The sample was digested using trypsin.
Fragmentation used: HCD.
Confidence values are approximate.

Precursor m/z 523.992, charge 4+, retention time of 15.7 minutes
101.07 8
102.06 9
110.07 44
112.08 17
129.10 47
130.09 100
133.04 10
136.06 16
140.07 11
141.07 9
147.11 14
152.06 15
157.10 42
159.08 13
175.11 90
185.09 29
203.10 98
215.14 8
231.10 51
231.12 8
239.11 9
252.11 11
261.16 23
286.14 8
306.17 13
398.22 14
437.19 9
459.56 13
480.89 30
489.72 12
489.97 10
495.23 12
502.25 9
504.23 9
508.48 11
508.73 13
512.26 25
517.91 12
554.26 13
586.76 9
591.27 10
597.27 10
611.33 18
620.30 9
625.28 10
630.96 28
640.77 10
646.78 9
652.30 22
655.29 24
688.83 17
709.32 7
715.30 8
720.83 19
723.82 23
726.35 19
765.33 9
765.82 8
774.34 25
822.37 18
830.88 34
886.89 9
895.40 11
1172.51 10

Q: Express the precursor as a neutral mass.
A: 2091.939 Da, from (m/z − 1.00728) × 4.

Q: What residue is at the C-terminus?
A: Residue: lysine (K).

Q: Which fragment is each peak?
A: 101.07 Q immonium; 102.06 E immonium; 110.07 H immonium; 129.10 y1-H2O; 130.09 y1-NH3; 133.04 C(cam) immonium; 141.07 GT-H2O internal; 147.11 y1; 159.08 GT internal; 175.11 a2; 185.09 b2-H2O; 203.10 b2; 215.14 IT internal; 231.10 TE internal; 239.11 TH internal; 252.11 NH internal; 261.16 y2; 286.14 b3-H2O; 306.17 y5(2+); 398.22 y3; 437.19 y11(3+); 495.23 y4-NH3; 512.26 y4; 554.26 y14(3+); 586.76 y10(2+); 597.27 y15(3+); 611.33 y5; 630.96 y16(3+); 646.78 y11-NH3(2+); 655.29 y11(2+); 709.32 y6-NH3; 715.30 y12-NH3(2+); 723.82 y12(2+); 726.35 y6; 765.33 y13-H2O(2+); 765.82 y13-NH3(2+); 774.34 y13(2+); 822.37 y14-NH3(2+); 830.88 y14(2+); 886.89 y15-NH3(2+); 895.40 y15(2+); 1172.51 y10

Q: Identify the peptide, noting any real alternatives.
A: TTTEITHHGTC(+57.02)QDVNHNK, 99%

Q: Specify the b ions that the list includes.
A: b2.

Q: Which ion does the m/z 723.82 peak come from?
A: That's y12(2+) at m/z 723.82, in other words the last 12 residues (HHGTCQDVNHNK), charge 2+.

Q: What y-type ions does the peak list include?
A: y1, y2, y3, y4, y5, y6, y10, y11, y12, y13, y14, y15 and y16.

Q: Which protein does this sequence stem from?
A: Desmoplakin (DSP, P15924), residues 636 to 653.